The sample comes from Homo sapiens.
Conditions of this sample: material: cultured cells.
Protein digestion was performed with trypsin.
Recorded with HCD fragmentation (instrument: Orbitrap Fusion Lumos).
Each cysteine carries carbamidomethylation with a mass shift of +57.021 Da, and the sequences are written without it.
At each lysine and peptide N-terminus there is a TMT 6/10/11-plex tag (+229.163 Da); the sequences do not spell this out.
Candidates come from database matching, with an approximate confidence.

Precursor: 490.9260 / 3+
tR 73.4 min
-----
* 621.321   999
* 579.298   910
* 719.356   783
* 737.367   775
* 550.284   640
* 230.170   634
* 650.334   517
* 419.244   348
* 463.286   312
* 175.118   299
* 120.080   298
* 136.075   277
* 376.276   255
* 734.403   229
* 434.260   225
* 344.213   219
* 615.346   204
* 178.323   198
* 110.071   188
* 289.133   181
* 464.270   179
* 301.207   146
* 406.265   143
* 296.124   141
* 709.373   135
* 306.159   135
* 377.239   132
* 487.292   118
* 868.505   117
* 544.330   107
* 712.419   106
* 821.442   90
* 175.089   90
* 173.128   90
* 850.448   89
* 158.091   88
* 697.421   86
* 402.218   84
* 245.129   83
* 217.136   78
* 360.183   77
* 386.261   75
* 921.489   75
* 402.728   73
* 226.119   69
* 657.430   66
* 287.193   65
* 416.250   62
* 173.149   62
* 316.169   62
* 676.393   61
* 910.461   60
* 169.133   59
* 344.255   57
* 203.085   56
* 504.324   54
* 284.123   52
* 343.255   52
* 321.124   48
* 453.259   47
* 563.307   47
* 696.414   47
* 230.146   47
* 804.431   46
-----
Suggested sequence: AYDASLAMLMR [secure, 99%]
PTMs: only the fixed ones | Calculated monoisotopic mass: 1469.7573 Da | Error: -0.8 ppm | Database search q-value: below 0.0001 | From protein: Translation initiation factor eIF2B subunit gamma (EIF2B3, Q9NR50) | Order not shown by the fragments: none
Fragment ions:
| m/z | ion |
|---|---|
| 136.075 | immonium Y |
| 158.091 | y_1-NH3+ |
| 175.089 | int. AM-CO |
| 175.118 | y_1+ |
| 203.085 | int. AM |
| 230.170 | intact tag |
| 289.133 | y_2-NH3+ |
| 301.207 | b_1+ |
| 306.159 | y_2+ |
| 316.169 | int. LAM |
| 402.218 | y_3-NH3+ |
| 419.244 | y_3+ |
| 464.270 | b_2+ |
| 550.284 | y_4+ |
| 579.298 | b_3+ |
| 621.321 | y_5+ |
| 650.334 | b_4+ |
| 709.373 | a_5+ |
| 719.356 | b_5-H2O+ |
| 734.403 | y_6+ |
| 737.367 | b_5+ |
| 821.442 | y_7+ |
| 850.448 | b_6+ |
| 921.489 | b_7+ |